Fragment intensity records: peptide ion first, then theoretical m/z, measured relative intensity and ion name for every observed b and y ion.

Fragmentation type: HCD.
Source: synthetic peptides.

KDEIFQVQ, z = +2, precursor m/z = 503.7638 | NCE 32
147.0764 <100>[y1] 244.1292 <12>[b2] 246.1448 <34>[y2] 317.1658 <2>[b5^2]
373.1718 <7>[b3] 486.2558 <29>[b4] 633.3243 <25>[b5] 761.3828 <25>[b6]
860.4512 <12>[b7]

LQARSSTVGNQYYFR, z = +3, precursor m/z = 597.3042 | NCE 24
175.1190 <12>[y1] 242.1499 <22>[b2] 313.1870 <2>[b3] 322.1874 <27>[y2]
324.6606 <2>[y4^2] 372.7036 <12>[b7^2] 388.6899 <11>[y5^2] 422.2378 <7>[b8^2]
445.7114 <12>[y6^2] 450.7485 <7>[b9^2] 469.2881 <3>[b4] 474.2221 <9>[y7^2]
485.2507 <76>[y3] 507.7700 <20>[b10^2] 523.7563 <9>[y8^2] 556.3202 <2>[b5]
571.7993 <45>[b11^2] 643.3522 <7>[b6] 648.3140 <100>[y4] 653.3309 <11>[b12^2]
734.8626 <1>[b13^2] 739.3628 <4>[y12^2] 744.3999 <57>[b7] 774.8813 <50>[y13^2]
776.3726 <35>[y5] 838.9106 <15>[y14^2] 843.4683 <46>[b8] 890.4155 <20>[y6]
900.4897 <29>[b9] 947.4370 <55>[y7] 1014.5327 <11>[b10] 1046.5054 <4>[y8]
1142.5913 <4>[b11]

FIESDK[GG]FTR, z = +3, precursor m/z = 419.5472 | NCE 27
175.1190 <23>[y1] 212.1212 <2>[y3^2] 261.1598 <36>[b2] 276.1666 <60>[y2]
333.1901 <12>[y4^2] 390.2024 <7>[b3] 390.7036 <8>[y5^2] 423.2350 <100>[y3]
434.2196 <18>[y6^2] 477.2344 <2>[b4] 498.7409 <16>[y7^2] 555.2829 <10>[y8^2]
592.2613 <4>[b5] 665.3729 <13>[y4] 780.3999 <15>[y5] 867.4319 <28>[y6]
996.4745 <9>[y7]

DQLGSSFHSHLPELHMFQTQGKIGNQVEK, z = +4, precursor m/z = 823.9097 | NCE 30
147.1128 <6>[y1] 244.0928 <100>[b2] 276.1554 <6>[y2] 357.1768 <9>[b3]
375.2238 <3>[y3] 414.1983 <1>[b4] 486.7773 <1>[y9^2] 548.7440 <4>[b10^2]
582.2982 <2>[y15^3] 601.3304 <2>[y11^2] 605.2860 <3>[b11^2] 617.3253 <1>[y5]
619.9929 <2>[y16^3] 674.3468 <20>[y6] 695.3580 <17>[y18^3] 718.3337 <4>[b13^2]
733.0527 <1>[y19^3] 738.8939 <7>[y13^2] 774.8757 <1>[b14^2] 787.4308 <15>[y7]
804.4141 <12>[y14^2] 807.7496 <2>[y21^3] 843.4052 <3>[b15^2] 872.9436 <13>[y15^2]
902.4587 <4>[y23^3] 915.5258 <1>[y8] 929.4857 <7>[y16^2] 931.4694 <6>[y24^3]
959.4218 <1>[b9] 960.4801 <8>[y25^3] 972.5472 <14>[y9] 979.4872 <43>[y26^3]
1017.1819 <28>[y27^3] 1042.5333 <34>[y18^2] 1096.4806 <5>[b10] 1099.0753 <4>[y19^2]
1100.6058 <4>[y10] 1167.6047 <5>[y20^2] 1201.6536 <7>[y11] 1209.5647 <6>[b11]
1211.1208 <4>[y21^2] 1476.7805 <6>[y13] 1607.8210 <1>[y14]

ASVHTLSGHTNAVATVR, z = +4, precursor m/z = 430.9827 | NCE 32
159.0764 <7>[b2] 175.1190 <24>[y1] 188.1212 <1>[y3^2] 223.6397 <1>[y4^2]
274.1874 <12>[y2] 369.1844 <1>[b11^3] 375.2350 <34>[y3] 395.2037 <8>[b4]
445.7276 <8>[b9^2] 446.2722 <100>[y4] 484.7672 <3>[y9^2] 488.5953 <4>[y14^3]
496.2514 <19>[b5] 513.2780 <2>[y10^2] 545.3406 <10>[y5] 553.2729 <39>[b11^2]
556.7940 <6>[y11^2] 588.7914 <30>[b12^2] 609.3355 <2>[b6] 613.3360 <3>[y12^2]
616.3777 <8>[y6] 638.3256 <1>[b13^2] 663.8599 <6>[y13^2] 730.4206 <9>[y7]
732.3893 <3>[y14^2] 753.3890 <2>[b8] 831.4683 <8>[y8] 890.4479 <2>[b9]
1112.5807 <1>[y11]

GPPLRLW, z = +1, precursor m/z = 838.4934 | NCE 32
155.0815 <32>[b2] 252.1343 <41>[b3] 365.2183 <12>[b4] 474.2823 <12>[y3]
521.3195 <100>[b5] 634.4035 <43>[b6] 684.4191 <14>[y5]

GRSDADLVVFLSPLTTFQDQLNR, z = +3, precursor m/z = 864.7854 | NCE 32
175.1190 <8>[y1] 289.1619 <13>[y2] 358.1721 <8>[b7^2] 402.2459 <10>[y3]
407.7063 <34>[b8^2] 416.1888 <6>[b4] 457.2405 <40>[b9^2] 460.7329 <2>[y7^2]
487.2259 <2>[b5] 530.3045 <32>[y4] 530.7747 <17>[b10^2] 561.7805 <1>[y9^2]
587.3168 <3>[b11^2] 602.2529 <26>[b6] 630.8328 <5>[b12^2] 645.3315 <24>[y5]
666.8489 <32>[y11^2] 679.3591 <3>[b13^2] 710.3650 <8>[y12^2] 715.3369 <41>[b7]
773.3900 <27>[y6] 786.4250 <8>[b15^2] 814.4053 <91>[b8] 913.4738 <100>[b9]
920.4584 <36>[y7] 1021.5061 <36>[y8] 1060.5422 <56>[b10] 1122.5538 <47>[y9]
1173.6262 <22>[b11] 1235.6378 <13>[y10] 1260.6583 <34>[b12] 1332.6907 <93>[y11]
1419.7227 <39>[y12] 1470.7952 <1>[b14] 1532.8068 <6>[y13] 1679.8751 <3>[y14]